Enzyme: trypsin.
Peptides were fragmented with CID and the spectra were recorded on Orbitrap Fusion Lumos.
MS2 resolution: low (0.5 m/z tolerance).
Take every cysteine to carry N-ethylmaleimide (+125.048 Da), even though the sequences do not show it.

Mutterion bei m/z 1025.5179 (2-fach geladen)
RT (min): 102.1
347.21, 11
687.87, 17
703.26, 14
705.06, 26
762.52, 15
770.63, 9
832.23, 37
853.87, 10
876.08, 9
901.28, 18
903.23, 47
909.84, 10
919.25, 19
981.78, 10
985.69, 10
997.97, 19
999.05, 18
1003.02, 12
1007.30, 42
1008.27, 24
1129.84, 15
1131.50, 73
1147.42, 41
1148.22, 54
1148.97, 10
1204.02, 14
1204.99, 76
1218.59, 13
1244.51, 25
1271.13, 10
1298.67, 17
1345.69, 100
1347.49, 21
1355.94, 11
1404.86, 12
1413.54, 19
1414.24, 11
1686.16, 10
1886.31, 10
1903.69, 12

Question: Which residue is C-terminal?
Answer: Lysine, symbol K.

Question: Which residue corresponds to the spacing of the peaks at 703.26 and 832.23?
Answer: A difference of 128.97 is observed; it matches glutamate (E), residue mass 129.04.

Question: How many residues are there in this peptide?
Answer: Its length is 18 residues.

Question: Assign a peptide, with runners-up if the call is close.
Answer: {"SFNENITLDIAENEITVK": "99%"}

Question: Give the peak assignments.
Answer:
m/z 347.21: y3
m/z 703.26: y6
m/z 705.06: b6
m/z 832.23: y7
m/z 901.28: b8-H2O
m/z 903.23: y8
m/z 919.25: b8
m/z 981.78: y17++
m/z 1131.50: y10
m/z 1147.42: b10
m/z 1218.59: b11
m/z 1244.51: y11
m/z 1345.69: y12
m/z 1347.49: b12
m/z 1903.69: b17

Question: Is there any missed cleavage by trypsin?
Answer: No missed cleavages.

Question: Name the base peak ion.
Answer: The signal at m/z 1345.69 is annotated y12: the last 12 residues (TLDIAENEITVK), charge 1+.

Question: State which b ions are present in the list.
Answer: b6, b8, b10, b11, b12 and b17.